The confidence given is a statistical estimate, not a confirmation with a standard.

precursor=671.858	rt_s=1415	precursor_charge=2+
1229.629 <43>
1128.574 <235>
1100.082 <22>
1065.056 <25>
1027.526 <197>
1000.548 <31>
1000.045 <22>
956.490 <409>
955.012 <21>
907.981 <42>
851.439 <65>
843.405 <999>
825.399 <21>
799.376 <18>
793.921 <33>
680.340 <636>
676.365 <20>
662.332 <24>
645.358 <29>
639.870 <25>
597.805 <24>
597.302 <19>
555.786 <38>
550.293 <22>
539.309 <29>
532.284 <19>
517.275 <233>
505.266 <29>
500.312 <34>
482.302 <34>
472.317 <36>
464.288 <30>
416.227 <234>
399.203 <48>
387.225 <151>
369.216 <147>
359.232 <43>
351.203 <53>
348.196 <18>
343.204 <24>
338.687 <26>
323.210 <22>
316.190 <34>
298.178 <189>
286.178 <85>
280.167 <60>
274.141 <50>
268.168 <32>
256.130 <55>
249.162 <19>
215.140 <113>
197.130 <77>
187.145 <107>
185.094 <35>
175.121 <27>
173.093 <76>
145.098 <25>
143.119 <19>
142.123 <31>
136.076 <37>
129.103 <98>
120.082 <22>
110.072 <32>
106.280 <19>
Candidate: LTTALYYTPSGR (0.99)
Elemental formula: C61H95N15O19 | Monoisotopic mass: 1341.6929 Da | Explained intensity: 84% | Bond coverage: 9 of 11 | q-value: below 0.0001 | Protein match: Peptidase S41 (C3Y92_08040, A0A4V0YQR1) | Neutral mass: 1341.701 Da | Stretches of unproven order: P9-G11
Peak annotations:
136.076 → imm(Y)
145.098 → int TA-CO
173.093 → int TA
175.121 → y1
185.094 → int PS
187.145 → a2
197.130 → b2-H2O
215.140 → b2
256.130 → int TTA-H2O
268.168 → int TAL-H2O
274.141 → int TTA
286.178 → int TAL
298.178 → b3-H2O
316.190 → b3
348.196 → int ALY
359.232 → a4
369.216 → b4-H2O
387.225 → b4
399.203 → y4-NH3
416.227 → y4
472.317 → a5
482.302 → b5-H2O
500.312 → b5
505.266 → y9-H2O(2+)
517.275 → y5
555.786 → y10-H2O(2+)
645.358 → b6-H2O
662.332 → y6-H2O
680.340 → y6
825.399 → y7-H2O
843.405 → y7
956.490 → y8
1027.526 → y9
1128.574 → y10
1229.629 → y11

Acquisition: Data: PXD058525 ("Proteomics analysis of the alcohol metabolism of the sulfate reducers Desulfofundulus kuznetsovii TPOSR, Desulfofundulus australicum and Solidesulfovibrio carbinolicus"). Experimental condition: material: cells; genotype: wild type; treatment: electron donor: ethanol; dose: 20 mM; medium: sulfate basal medium with cobalt and vitamin B12; time: mid-exponential phase. Protease for the digest: trypsin. The fragmentation method was HCD, and the measurements were made on Orbitrap Exploris 480.